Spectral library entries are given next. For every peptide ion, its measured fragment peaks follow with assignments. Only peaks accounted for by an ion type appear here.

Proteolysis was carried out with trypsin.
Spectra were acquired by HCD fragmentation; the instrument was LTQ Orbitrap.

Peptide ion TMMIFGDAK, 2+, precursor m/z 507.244
120.080 58 Imm-F
129.102 20 y1-18
147.112 7 y1
205.100 87 a2
217.136 14 internal MI-28
218.149 24 y2
233.094 36 b2
233.164 8 internal IF-28
245.131 8 internal MI
261.159 8 internal IF
320.125 10 internal FGD
333.177 6 y3
364.136 9 b3
390.197 12 y4
537.265 58 y5
650.351 45 y6
781.390 100 y7
912.430 9 y8
Confidence: confident, 99%

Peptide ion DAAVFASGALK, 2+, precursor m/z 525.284
120.080 46 Imm-F
129.102 20 y1-18
147.112 14 y1
159.076 33 a2
187.071 59 b2
188.072 9 b2 iso1
258.108 75 b3
260.197 9 y2
357.176 9 b4
475.287 17 y5
546.326 25 y6
693.392 100 y7
792.461 35 y8
863.497 16 y9
Confidence: confident, 99%

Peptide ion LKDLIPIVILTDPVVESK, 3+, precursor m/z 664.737
129.102 19 y1-18
310.213 15 internal PIV
312.155 12 internal DPV
363.189 12 y3
423.297 13 internal IPIV
462.256 15 y4
470.298 15 b4
512.270 11 internal PVVES
583.379 31 b5
658.377 94 y6
680.435 20 b6
773.404 34 y7
793.518 42 b7
874.455 95 y8
892.586 100 b8
987.541 64 y9
1005.669 40 b9
1100.615 24 y10
Confidence: confident, 99%

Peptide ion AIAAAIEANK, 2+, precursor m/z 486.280
115.086 4 internal AA-28
129.102 7 y1-18
130.086 2 y1-17
143.081 6 internal AA
147.113 4 y1
157.133 100 a2
185.128 42 b2
214.118 8 internal AAA
243.134 2 internal IE
244.129 3 y2-17
256.165 19 b3
261.155 11 y2
299.208 6 a4
314.172 4 y6-18^2+
315.169 2 y3-17
327.202 9 b4
332.192 16 y3
385.208 4 internal AAIE
398.240 3 b5
443.224 5 y4-18
444.213 2 y4-17
461.234 17 y4
574.318 17 y5
628.327 2 y6-17
645.354 28 y6
716.391 26 y7
770.403 3 y8-17
787.427 81 y8
Confidence: confident, 99%

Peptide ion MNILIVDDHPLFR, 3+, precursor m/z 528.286
110.071 11 Imm-H
120.080 20 Imm-F
175.119 15 y1
185.165 28 internal IV-28
199.180 39 internal IL-28
200.139 22 internal NI-28
213.160 14 internal IV
218.096 6 a2
227.175 37 internal IL
228.133 17 internal NI
229.064 21 b2-17
246.090 100 b2
253.093 7 internal DH
322.185 6 y2
335.192 8 y5^2+
340.259 6 internal ILI
341.218 15 internal NIL
342.149 9 b3-17
359.175 26 b3
450.223 33 y7^2+
499.757 52 y8^2+
532.325 67 y4
556.299 48 y9^2+
612.840 48 y10^2+
669.382 57 y5
726.401 10 y12^2+
784.406 19 y6
899.438 58 y7
998.503 75 y8
1111.586 23 y9
1224.669 10 y10
Confidence: confident, 99%

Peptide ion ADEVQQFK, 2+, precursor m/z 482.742
120.081 29 Imm-F
129.102 61 y1-18
130.086 37 y1-17
147.113 68 y1
159.076 51 a2
187.071 93 b2
217.082 14 internal DE-28
228.134 10 internal VQ
245.077 31 internal DE
257.124 15 internal QQ
294.181 35 y2
316.114 53 b3
356.193 13 internal VQQ
404.230 22 y3-18
405.215 31 y3-17
422.240 34 y3
532.288 39 y4-18
533.274 72 y4-17
550.299 71 y4
649.366 92 y5
760.397 23 y6-18
778.409 100 y6
893.435 44 y7
Confidence: confident, 99%